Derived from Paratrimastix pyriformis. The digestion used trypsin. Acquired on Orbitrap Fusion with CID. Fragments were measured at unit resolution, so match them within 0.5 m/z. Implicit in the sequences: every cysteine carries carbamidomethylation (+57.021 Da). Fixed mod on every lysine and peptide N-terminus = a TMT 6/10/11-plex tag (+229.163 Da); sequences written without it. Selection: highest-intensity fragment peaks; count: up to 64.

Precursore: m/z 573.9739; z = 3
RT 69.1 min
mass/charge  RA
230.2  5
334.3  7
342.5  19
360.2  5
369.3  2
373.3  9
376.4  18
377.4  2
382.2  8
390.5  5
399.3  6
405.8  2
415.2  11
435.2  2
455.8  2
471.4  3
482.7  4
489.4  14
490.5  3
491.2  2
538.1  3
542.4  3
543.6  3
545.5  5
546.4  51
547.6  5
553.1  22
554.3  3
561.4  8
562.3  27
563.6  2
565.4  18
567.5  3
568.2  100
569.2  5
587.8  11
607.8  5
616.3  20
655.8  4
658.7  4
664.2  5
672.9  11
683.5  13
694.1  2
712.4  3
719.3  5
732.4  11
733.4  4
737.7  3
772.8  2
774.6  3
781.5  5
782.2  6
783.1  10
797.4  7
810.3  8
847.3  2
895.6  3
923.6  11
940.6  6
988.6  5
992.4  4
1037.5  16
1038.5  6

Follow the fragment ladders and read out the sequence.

Precursor at m/z 573.9739 and 3+, hence neutral mass 1718.900 Da.

The y-ion series, read from the C-terminus, with a start of 19.018 (water plus a proton):
y1 376.4: +357.4 = K(+229.16)
y2 489.4: +113.0 = L/I
y3 546.4: +57.0 = G
y4 683.5: +137.1 = H
y5 797.4: +113.9 = N
What remains between the final y ion and the whole peptide (MH+)? 922.5 = a stretch that the mass alone does not identify

Start at 1.007 (a proton) and follow the b series from the N-terminus:
b? 810.3: +809.3 = a stretch that the mass alone does not identify
b? 1037.5: +227.2 = a gap that fits A + R, or L/I + N, or Q + V (order open)

Joining the ladders at b 810.3 and y 797.4: 113.2 = L/I

That gives (809.3 Da)LNHGLK; these steps do not settle the rest. Leu and Ile weigh the same, so both are written L.

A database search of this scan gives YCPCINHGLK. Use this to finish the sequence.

809.3 Da is [+229.1629]-YC[+57.0215]PC[+57.0215], whose residues add up to 809.340.
Peptide mass: 1718.900 Da (calculated).

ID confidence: 99%
Peak assignments: 376.4 = y1 | 489.4 = y2 | 546.4 = y3 | 683.5 = y4 | 342.5 = y4(2+) | 797.4 = y5 | 399.3 = y5(2+) | 455.8 = y6(2+) | 810.3 = b4 | 1037.5 = b6 | 587.8 = b7(2+) | 616.3 = b8(2+) | 672.9 = b9(2+) | 568.2 = precursor-H2O(3+) | 377.4 = y1 isotope | 490.5 = y2 isotope | 1038.5 = b6 isotope